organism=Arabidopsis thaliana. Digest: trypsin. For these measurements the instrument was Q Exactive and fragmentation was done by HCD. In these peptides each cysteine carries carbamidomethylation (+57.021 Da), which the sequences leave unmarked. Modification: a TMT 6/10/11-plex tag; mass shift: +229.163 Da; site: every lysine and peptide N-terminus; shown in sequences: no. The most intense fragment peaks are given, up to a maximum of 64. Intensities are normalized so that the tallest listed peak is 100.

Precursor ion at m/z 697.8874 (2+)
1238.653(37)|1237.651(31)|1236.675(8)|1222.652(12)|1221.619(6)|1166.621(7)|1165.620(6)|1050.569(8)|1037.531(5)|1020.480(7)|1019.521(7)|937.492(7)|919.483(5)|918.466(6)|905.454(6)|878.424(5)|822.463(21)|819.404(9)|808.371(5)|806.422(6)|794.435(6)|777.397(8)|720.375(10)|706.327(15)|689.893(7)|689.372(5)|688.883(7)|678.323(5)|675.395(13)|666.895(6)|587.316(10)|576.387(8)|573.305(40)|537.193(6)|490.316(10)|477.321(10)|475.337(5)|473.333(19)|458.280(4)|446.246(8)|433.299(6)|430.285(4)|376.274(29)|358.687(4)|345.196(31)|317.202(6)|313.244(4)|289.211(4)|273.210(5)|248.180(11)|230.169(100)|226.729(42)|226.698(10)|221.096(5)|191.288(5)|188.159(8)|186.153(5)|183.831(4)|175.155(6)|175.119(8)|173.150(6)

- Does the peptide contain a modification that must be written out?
  No reportable modification.

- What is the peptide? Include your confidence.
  {"DLDFGQNK": "very strong"}

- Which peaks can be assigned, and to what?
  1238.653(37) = none|1237.651(31) = none|1236.675(8) = none|1222.652(12) = none|1221.619(6) = none|1166.621(7) = none|1165.620(6) = none|1050.569(8) = y(7)|1037.531(5) = none|1020.480(7) = none|1019.521(7) = none|937.492(7) = y(6)|919.483(5) = y(6)-18|918.466(6) = none|905.454(6) = b(6)|878.424(5) = none|822.463(21) = y(5)|819.404(9) = none|808.371(5) = none|806.422(6) = none|794.435(6) = none|777.397(8) = b(5)|720.375(10) = b(4)|706.327(15) = none|689.893(7) = none|689.372(5) = p-17(2+)|688.883(7) = p-18(2+)|678.323(5) = none|675.395(13) = y(4)|666.895(6) = none|587.316(10) = none|576.387(8) = none|573.305(40) = b(3)|537.193(6) = none|490.316(10) = y(2)|477.321(10) = none|475.337(5) = none|473.333(19) = none|458.280(4) = b(2)|446.246(8) = none|433.299(6) = none|430.285(4) = a(2)|376.274(29) = y(1)|358.687(4) = none|345.196(31) = b(1)|317.202(6) = a(1)|313.244(4) = none|289.211(4) = none|273.210(5) = none|248.180(11) = none|230.169(100) = cleaved tag|226.729(42) = none|226.698(10) = none|221.096(5) = none|191.288(5) = none|188.159(8) = none|186.153(5) = none|183.831(4) = none|175.155(6) = none|175.119(8) = none|173.150(6) = none

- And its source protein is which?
  Berberine bridge enzyme-like 24 (At5g44380, Q9FKV0), residues 485 to 492; the same sequence is also encoded elsewhere (other genes: 3).

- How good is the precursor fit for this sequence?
  The theoretical value, m/z 697.8876, yields a relative error of -0.3 ppm.

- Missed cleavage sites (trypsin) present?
  No.

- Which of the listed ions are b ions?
  b1, b2, b3, b4, b5 and b6.